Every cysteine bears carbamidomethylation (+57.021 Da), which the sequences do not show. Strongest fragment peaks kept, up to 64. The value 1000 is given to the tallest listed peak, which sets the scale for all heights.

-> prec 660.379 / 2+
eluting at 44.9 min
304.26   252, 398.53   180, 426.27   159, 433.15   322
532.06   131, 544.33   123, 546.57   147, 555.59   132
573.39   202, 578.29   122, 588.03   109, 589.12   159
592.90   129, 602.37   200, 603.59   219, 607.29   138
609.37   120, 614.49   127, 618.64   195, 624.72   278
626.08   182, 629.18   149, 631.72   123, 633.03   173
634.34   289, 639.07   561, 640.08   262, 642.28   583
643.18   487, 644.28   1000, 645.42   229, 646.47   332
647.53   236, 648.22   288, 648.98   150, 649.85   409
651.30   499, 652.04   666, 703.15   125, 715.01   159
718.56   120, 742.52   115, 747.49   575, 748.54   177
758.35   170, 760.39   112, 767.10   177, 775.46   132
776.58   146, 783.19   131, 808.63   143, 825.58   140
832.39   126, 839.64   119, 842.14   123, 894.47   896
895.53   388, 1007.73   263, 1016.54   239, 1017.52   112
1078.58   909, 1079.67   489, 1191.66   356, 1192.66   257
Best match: KIALFTNVEER
Reliability: 0.99
Formula: C59H98N16O18
Cleavages seen: 8 of 10
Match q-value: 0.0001
Measured neutral mass: 1318.743 Da
Residues the ladder does not order: N7-V8, E10-R11
Identified fragments: {"304.26": "y2+", "426.27": "b4+", "433.15": "y3+", "573.39": "b5+", "646.47": "y5+", "651.30": "precursor-H2O++", "747.49": "y6+", "748.54": "y6+ 13C", "894.47": "y7+", "895.53": "y7+ 13C", "1007.73": "y8+", "1016.54": "b9+", "1017.52": "b9+ 13C", "1078.58": "y9+", "1079.67": "y9+ 13C", "1191.66": "y10+", "1192.66": "y10+ 13C"}

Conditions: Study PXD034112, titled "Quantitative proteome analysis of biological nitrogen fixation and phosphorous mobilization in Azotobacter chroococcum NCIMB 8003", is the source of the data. Sample conditions: organism: Azotobacter chroococcum; strain: NCIMB 8003; material: cells. The digesting enzyme was trypsin. The peptide ions were fragmented by CID; the mass spectrometer was Orbitrap Fusion. The fragment scans are low resolution (about ±0.5 m/z).